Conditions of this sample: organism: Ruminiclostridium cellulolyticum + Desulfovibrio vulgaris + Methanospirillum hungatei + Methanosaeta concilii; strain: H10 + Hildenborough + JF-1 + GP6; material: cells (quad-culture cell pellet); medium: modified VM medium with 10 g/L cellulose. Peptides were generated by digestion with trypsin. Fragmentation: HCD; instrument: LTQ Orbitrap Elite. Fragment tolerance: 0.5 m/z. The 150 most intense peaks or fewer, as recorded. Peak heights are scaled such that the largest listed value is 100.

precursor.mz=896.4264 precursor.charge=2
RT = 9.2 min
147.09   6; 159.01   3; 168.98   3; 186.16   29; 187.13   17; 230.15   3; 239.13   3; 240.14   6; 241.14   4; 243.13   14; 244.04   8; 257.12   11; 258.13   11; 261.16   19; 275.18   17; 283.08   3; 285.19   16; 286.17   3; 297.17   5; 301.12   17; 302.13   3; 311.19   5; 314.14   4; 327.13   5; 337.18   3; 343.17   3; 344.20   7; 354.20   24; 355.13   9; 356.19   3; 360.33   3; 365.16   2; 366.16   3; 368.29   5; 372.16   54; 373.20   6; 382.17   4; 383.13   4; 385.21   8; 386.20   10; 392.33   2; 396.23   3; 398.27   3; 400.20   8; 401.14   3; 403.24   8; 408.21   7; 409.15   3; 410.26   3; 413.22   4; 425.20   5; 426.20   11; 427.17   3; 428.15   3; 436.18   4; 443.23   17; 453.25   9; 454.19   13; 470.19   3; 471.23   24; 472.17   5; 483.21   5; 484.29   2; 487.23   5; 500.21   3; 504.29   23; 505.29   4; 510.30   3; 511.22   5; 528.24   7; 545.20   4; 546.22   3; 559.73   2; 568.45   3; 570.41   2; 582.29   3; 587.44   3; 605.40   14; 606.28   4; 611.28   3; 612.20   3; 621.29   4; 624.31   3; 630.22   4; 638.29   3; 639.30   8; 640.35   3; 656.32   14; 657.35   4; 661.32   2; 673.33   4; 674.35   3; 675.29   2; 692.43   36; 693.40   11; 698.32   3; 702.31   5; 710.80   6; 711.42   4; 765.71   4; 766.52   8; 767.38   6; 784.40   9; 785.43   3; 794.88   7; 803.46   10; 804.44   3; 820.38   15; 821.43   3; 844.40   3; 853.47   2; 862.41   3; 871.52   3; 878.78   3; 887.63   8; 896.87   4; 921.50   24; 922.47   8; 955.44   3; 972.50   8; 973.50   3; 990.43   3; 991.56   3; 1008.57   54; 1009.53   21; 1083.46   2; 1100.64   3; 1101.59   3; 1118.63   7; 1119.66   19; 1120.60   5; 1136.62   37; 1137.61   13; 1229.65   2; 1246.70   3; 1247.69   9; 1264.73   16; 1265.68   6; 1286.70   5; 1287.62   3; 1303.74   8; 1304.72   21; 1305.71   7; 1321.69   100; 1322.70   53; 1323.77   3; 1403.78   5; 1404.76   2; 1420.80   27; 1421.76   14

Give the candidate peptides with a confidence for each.
ADGQVGQQSTQSTTQQK
Confidence: very high

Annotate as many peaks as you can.
147.09 → y1
187.13 → b2
257.12 → y2-H2O
258.13 → y2-NH3
275.18 → y2
344.20 → a4
354.20 → b4-H2O
372.16 → b4
373.20 → b4 13C
385.21 → y3-H2O
386.20 → y3-NH3
403.24 → y3
443.23 → a5
453.25 → b5-H2O
454.19 → b5-NH3
471.23 → b5
472.17 → b5 13C
504.29 → y4
505.29 → y4 13C
510.30 → b6-H2O
511.22 → b6-NH3
528.24 → b6
605.40 → y5
606.28 → y5 13C
638.29 → b7-H2O
639.30 → b7-NH3
640.35 → b7-NH3 13C
656.32 → b7
657.35 → b7 13C
692.43 → y6
693.40 → y6 13C
784.40 → b8
785.43 → b8 13C
803.46 → y7-NH3 or y15 2+
820.38 → y7
821.43 → y7 13C
853.47 → b9-H2O
871.52 → b9
921.50 → y8
922.47 → y8 13C
955.44 → b10-NH3
972.50 → b10
973.50 → b10 13C
991.56 → y9-NH3
1008.57 → y9
1009.53 → y9 13C
1100.64 → b11
1118.63 → y10-H2O
1119.66 → y10-NH3
1120.60 → y10-NH3 13C
1136.62 → y10
1137.61 → y10 13C
1246.70 → y11-H2O
1247.69 → y11-NH3
1264.73 → y11
1265.68 → y11 13C
1303.74 → y12-H2O
1304.72 → y12-NH3
1305.71 → y12-NH3 13C
1321.69 → y12
1322.70 → y12 13C
1420.80 → y13
1421.76 → y13 13C

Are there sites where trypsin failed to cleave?
Missed sites: 0.

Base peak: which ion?
Identity of m/z 1321.69: y12 - the last 12 residues (GQQSTQSTTQQK), charge 1+.